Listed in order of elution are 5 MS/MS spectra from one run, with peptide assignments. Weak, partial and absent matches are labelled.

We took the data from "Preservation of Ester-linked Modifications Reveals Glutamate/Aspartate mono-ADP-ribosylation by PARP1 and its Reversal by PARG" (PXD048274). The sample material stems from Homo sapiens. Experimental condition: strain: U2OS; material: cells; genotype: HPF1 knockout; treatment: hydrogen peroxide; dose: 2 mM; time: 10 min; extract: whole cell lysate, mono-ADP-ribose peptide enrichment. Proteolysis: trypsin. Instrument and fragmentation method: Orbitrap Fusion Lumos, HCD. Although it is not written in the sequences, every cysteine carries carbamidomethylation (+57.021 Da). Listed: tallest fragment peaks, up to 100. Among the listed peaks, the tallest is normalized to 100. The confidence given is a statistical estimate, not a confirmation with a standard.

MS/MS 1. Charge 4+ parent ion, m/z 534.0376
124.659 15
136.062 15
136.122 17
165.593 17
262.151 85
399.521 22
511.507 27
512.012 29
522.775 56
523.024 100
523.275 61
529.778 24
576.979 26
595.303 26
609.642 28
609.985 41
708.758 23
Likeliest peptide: FKPQKMREHLELFWSR isolated at M+1
P(correct): 50%
Other possibilities: none of these (50%)
Annotated peaks: 262.151 y2, 523.275 b8++, 595.303 y4

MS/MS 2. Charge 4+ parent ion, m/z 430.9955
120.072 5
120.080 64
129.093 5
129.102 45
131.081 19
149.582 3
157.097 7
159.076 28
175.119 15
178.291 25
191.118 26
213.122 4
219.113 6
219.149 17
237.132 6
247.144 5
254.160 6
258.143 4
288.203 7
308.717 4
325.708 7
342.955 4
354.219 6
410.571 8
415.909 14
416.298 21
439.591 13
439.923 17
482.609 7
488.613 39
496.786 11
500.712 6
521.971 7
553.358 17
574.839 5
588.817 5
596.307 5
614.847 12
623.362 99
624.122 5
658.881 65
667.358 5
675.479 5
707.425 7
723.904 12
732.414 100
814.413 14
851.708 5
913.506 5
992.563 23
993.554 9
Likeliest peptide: TGVFAPRPSTGPHKLR
P(correct): 99%
Annotated peaks: 732.414 y13++, 623.362 y11++, 658.881 y12++, 120.080 imm F, 129.102 int(GV-CO), 488.613 y13+++, 159.076 b2, 191.118 int(FA-CO), 992.563 y9, 416.298 y3, 131.081 a2, 553.358 y4, 219.149 int(VF-CO), 439.923 y12+++ isotope, 175.119 y1, 415.909 y11+++, 439.591 y12+++, 723.904 y13-NH3++, 614.847 y11-NH3++, 496.786 y9++, 157.097 int(GV), 288.203 y2, 707.425 y6, 325.708 y5++, 219.113 int(FA), 354.219 y6++, 254.160 int(PR), 574.839 y10++, 247.144 int(VF), 258.143 b3

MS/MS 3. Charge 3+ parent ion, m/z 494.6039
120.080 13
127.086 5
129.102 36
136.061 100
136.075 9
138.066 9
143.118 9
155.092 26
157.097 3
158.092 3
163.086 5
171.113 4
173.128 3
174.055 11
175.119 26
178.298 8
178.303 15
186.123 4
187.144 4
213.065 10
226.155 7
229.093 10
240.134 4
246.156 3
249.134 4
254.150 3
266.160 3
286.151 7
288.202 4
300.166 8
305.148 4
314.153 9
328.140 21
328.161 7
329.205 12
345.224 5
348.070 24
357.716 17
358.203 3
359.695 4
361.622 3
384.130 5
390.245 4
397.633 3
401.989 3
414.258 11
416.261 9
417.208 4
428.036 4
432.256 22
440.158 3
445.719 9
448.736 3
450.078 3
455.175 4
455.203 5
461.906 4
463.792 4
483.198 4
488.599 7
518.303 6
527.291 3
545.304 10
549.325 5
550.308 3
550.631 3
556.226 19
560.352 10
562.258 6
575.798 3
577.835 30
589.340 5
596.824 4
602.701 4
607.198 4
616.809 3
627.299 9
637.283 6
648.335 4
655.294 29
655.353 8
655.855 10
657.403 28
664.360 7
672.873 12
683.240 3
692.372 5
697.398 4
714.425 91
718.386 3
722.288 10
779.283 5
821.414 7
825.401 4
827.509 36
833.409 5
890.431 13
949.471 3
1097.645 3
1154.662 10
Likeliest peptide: HW(+3.99)GGNVLGPKSVAR
P(correct): 90%
Annotated peaks: 714.425 y7, 827.509 y8, 577.835 y12++, 655.294 b6, 657.403 y6, 175.119 y1, 432.256 y4, 328.140 b2, 556.226 b5, 357.716 y7++, 672.873 y13++, 329.205 y6++, 414.258 y8++, 1154.662 y12, 560.352 y5, 229.093 int(GGN), 627.299 a6, 143.118 int(LG-CO), 226.155 int(PK), 328.161 int(GGNV), 488.599 prec-H2O+++, 664.360 y13-NH3++, 637.283 b6-H2O, 549.325 y11++, 345.224 y3, 825.401 b8, 697.398 y7-NH3, 463.792 y9++, 171.113 int(LG), 1097.645 y11, 158.092 y1-NH3, 246.156 y2

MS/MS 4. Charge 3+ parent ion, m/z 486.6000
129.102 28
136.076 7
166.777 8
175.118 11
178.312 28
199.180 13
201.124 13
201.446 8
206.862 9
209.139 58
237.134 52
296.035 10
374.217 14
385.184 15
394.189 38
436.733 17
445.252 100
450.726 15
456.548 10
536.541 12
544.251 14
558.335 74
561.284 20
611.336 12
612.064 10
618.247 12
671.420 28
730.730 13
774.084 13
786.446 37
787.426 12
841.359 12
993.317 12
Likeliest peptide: HVYSGKDLIAQAR
P(correct): 99%
Annotated peaks: 445.252 y4, 558.335 y5, 209.139 a2, 237.134 b2, 394.189 b7++, 786.446 y7, 671.420 y6, 385.184 b7-H2O++, 374.217 y3, 544.251 b5, 611.336 y11++, 175.118 y1, 136.076 imm Y

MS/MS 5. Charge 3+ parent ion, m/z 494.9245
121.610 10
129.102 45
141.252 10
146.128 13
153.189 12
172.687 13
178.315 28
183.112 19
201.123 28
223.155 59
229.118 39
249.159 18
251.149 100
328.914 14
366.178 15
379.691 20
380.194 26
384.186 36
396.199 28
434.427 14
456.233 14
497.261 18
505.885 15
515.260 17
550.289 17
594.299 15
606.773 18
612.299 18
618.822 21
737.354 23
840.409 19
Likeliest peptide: HLYTKDIDIHEV
P(correct): 99%
Annotated peaks: 251.149 b2, 223.155 a2, 229.118 y2-H2O, 384.186 y3, 396.199 b3-H2O, 380.194 int(IHE), 618.822 b10++, 379.691 b6++, 840.409 y7, 612.299 y5, 550.289 b9++, 515.260 b4, 366.178 y3-H2O